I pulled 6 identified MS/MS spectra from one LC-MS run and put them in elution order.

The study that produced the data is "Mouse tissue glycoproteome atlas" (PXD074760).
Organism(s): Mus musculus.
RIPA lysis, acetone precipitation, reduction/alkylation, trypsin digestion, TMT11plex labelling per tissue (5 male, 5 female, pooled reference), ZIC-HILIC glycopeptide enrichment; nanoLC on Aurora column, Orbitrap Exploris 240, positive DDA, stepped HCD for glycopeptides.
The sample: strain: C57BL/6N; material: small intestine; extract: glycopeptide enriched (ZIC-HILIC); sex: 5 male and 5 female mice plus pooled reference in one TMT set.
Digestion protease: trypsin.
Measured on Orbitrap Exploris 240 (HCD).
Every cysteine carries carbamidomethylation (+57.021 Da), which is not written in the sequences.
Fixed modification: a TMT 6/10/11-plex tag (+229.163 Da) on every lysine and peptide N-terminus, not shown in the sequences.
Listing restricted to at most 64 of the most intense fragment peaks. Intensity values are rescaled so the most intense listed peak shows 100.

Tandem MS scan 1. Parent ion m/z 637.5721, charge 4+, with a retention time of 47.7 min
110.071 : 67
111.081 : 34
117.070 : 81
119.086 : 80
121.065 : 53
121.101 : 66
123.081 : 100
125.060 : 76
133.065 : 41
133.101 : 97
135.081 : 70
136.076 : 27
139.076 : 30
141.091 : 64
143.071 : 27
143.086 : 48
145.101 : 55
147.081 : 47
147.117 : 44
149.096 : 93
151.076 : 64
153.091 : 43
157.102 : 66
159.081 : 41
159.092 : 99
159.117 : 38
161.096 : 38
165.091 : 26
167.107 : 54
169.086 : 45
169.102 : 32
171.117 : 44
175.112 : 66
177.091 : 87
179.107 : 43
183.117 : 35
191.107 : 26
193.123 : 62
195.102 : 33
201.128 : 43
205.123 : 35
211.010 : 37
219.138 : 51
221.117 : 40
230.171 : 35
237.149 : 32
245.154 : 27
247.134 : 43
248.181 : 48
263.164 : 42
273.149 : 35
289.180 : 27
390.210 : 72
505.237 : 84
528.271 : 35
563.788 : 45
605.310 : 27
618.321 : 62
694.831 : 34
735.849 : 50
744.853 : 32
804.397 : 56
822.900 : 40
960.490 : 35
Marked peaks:
  390.210 y4
  505.237 y5 +D
  618.321 y6 +I
  804.397 y7 +W
  960.490 y9 +GV
  528.271 b8^2
  563.788 b9^2 +A
  744.853 b12^2 +TCT
  822.900 b14^2 +VG
  605.310 b10-H2O^2
  735.849 b12-H2O^2
  110.071 H immonium
  159.092 W immonium
  230.171 whole tag
Best match: VASEQSSHATCTVGVWIDAGSR, 90%
Error: +8.1 ppm
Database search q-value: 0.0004

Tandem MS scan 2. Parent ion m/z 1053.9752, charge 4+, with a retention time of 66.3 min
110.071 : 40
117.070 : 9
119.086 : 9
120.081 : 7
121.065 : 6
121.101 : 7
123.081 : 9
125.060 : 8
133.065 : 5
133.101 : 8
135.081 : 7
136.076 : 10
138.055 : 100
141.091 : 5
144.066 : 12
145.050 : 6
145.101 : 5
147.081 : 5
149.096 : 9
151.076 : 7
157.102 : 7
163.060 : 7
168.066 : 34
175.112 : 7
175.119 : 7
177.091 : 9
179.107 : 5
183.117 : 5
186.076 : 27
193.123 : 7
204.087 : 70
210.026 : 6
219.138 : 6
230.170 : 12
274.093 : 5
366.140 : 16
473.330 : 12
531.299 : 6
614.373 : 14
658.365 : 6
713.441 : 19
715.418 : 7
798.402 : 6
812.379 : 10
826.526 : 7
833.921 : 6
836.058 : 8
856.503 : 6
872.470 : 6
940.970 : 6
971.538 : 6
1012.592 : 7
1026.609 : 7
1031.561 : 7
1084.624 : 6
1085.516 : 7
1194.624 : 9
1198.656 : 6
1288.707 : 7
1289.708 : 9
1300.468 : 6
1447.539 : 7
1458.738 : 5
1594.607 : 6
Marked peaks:
  175.119 y1 +R
  1300.468 y11
  1447.539 y12 +F
  1594.607 y13 +F
  614.373 b4
  713.441 b5 +V
  826.526 b6 +L
  1012.592 b8 +AD
  1198.656 b10 +AD
  1458.738 b12 +ME
  798.402 b13^2 +H
  833.921 b14^2 +A
  940.970 b16^2 +VD
  812.379 b20^3
  836.058 b21^3 +A
  110.071 H immonium
  120.081 F immonium
  230.170 whole tag
Best match: SPSIVLADADMEHAVDQCHEALFFNMGQCCCAGSR, 90%
Error: +11.0 ppm
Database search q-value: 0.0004

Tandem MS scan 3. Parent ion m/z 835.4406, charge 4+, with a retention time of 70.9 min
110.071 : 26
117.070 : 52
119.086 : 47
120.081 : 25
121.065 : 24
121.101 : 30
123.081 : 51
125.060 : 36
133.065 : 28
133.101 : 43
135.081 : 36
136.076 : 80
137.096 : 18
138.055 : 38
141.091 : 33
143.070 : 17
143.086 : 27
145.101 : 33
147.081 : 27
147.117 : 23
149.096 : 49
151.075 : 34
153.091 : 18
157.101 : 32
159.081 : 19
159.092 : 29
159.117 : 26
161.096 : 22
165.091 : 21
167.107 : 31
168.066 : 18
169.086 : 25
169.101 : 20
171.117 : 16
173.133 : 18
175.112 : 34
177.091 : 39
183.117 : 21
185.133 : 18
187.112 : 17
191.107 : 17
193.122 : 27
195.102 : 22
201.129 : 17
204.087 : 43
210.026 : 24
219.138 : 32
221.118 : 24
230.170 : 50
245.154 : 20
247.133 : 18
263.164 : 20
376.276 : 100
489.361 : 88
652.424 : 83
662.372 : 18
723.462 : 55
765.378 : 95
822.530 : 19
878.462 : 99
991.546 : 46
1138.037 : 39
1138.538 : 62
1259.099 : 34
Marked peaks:
  376.276 y1 +K
  489.361 y2 +L
  652.424 y3 +Y
  723.462 y4 +A
  822.530 y5 +V
  765.378 b4
  878.462 b5 +I
  991.546 b6 +I
  1138.037 b16^2
  1259.099 b18^2 +IE
  136.076 Y immonium
  159.092 W immonium
  230.170 whole tag
  1138.538 b16^2 isotope
Best match: YWGEIISQQYNYDRDNIEVAYLK, 90%
Error: +9.2 ppm
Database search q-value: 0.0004

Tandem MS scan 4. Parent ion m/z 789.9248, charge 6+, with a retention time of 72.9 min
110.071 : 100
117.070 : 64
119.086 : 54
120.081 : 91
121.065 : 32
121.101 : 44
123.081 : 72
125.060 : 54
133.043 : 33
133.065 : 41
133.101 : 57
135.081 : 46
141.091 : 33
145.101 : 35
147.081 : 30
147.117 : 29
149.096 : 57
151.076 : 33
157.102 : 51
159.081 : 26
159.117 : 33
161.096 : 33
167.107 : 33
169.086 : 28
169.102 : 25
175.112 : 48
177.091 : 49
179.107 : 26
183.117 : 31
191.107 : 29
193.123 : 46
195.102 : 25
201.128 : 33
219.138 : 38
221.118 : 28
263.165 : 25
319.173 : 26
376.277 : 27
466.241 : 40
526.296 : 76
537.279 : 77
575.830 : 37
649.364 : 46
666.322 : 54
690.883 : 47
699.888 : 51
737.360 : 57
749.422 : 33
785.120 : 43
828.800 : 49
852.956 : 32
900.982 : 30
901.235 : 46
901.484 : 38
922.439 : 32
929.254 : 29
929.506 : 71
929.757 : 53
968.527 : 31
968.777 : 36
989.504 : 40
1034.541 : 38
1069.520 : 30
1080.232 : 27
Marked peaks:
  319.173 y3 +SGR
  466.241 y4 +F
  537.279 y5 +A
  666.322 y6 +E
  737.360 y7 +A
  922.439 y9 +GQ
  852.956 y16^2
  989.504 y19^2 +GTD
  1069.520 y20^2 +C
  526.296 b5^2
  575.830 b6^2 +V
  649.364 b7^2 +F
  699.888 b8^2 +T
  749.422 b9^2 +V
  785.120 b17^3
  828.800 b18^3 +M
  690.883 b8-H2O^2
  110.071 H immonium
  120.081 F immonium
  133.043 C(cam) immonium
Best match: EKYGDVFTVHLGPRPVVMLCGTDTIREALVGQAEAFSGR, 90%
Error: +4.7 ppm
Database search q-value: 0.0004

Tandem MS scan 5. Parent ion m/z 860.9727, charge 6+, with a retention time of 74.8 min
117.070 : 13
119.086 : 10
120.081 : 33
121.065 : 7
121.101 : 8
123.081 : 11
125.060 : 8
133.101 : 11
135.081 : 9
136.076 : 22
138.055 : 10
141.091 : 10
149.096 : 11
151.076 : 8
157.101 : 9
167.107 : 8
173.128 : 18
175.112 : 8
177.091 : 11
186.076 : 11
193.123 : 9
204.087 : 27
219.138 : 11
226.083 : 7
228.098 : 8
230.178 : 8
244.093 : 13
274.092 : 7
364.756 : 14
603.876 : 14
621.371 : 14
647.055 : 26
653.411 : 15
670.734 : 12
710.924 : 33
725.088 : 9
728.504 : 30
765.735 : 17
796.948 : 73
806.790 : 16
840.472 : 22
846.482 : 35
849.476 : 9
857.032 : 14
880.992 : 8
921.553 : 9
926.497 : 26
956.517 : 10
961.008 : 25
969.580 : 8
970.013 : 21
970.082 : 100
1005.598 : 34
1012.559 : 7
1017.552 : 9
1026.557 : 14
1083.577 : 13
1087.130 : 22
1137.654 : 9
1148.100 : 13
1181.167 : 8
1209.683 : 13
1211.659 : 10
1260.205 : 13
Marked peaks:
  728.504 y4
  364.756 y4^2
  857.032 y11^2
  921.553 y12^2 +E
  970.082 y13^2 +P
  647.055 y13^3
  1005.598 y14^2 +A
  670.734 y14^3
  1087.130 y15^2 +Y
  725.088 y15^3
  1137.654 y16^2 +T
  1181.167 y17^2 +S
  1209.683 y18^2 +G
  806.790 y18^3
  1260.205 y19^2 +T
  840.472 y19^3
  621.371 b3 +MFI
  849.476 b5 +ID
  603.876 b6^2 +K
  653.411 b7^2 +V
  710.924 b8^2 +D
  796.948 b10^2 +GD
  846.482 b11^2 +V
  926.497 b12^2 +C
  970.013 b13^2 +S
  1026.557 b14^2 +L
  1083.577 b15^2 +N
  1148.100 b16^2 +E
  961.008 b13-H2O^2
  1017.552 b14-H2O^2
  226.083 int(NE-H2O)
  244.093 int(NE)
  120.081 F immonium
  136.076 Y immonium
Best match: MFIIDKVDGDVCSLNEFSITGSTYAPEGEVLKNDKPVR, 99%
Error: +11.4 ppm
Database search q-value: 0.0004

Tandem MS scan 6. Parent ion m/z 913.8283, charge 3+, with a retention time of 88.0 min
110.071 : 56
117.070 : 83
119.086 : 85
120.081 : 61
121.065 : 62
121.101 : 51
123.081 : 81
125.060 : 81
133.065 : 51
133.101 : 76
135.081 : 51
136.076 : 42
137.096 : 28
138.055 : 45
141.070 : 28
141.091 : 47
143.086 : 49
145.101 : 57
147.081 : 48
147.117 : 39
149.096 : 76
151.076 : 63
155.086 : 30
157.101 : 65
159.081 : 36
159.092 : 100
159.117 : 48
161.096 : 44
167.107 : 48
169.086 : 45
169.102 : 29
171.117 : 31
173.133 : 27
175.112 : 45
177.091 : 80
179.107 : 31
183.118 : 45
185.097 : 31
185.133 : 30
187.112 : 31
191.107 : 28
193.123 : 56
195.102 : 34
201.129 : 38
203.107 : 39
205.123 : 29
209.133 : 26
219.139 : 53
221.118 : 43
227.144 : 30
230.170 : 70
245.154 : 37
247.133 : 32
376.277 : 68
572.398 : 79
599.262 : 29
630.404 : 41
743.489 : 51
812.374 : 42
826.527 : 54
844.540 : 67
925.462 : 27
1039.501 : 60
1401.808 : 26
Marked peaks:
  599.262 y4
  812.374 y6 +NV
  925.462 y7 +L
  1039.501 y8 +N
  630.404 b4
  743.489 b5 +L
  844.540 b6 +T
  1401.808 b11
  826.527 b6-H2O
  136.076 Y immonium
  159.092 W immonium
  230.170 whole tag
Best match: VISTLTISEIDWLNLNVYTCR, 90%
Error: +4.2 ppm
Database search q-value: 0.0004